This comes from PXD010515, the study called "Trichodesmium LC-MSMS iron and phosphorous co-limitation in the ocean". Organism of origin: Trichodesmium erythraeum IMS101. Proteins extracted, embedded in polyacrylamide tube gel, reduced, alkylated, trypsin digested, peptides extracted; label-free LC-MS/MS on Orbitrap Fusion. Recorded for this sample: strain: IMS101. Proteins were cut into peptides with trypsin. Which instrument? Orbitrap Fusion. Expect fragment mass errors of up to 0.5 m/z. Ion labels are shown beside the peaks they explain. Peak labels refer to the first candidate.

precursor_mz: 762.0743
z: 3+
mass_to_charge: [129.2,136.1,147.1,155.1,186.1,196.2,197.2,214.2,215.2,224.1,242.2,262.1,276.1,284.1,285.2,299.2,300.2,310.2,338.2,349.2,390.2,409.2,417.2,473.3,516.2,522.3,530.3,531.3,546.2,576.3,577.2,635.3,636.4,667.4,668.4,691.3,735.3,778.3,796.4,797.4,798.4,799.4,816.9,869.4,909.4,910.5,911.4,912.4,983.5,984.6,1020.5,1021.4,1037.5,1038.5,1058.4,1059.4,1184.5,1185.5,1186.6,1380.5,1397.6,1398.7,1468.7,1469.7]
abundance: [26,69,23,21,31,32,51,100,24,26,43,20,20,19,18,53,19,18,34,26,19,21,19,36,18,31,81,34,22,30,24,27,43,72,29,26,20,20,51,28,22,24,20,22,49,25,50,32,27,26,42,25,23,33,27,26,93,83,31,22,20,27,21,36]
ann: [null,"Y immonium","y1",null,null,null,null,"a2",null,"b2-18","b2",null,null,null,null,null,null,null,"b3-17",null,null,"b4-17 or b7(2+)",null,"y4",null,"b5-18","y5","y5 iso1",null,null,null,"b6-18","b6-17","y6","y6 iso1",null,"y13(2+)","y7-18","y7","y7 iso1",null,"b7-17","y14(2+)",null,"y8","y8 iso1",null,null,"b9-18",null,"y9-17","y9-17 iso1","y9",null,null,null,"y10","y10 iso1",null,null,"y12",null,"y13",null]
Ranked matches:
- QIIANLYANVFQIEHGPQTK - confident
Modified residues: none | Chemical formula: C104H162N28O30 | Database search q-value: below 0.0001 | Protein match: Metal-dependent phosphohydrolase (Tery_2317, Q112N4) | Position in protein: 261-280 | Species: Trichodesmium erythraeum | Stretches of unproven order: Q1-I2, I3-L6, N9-V10, P17-T19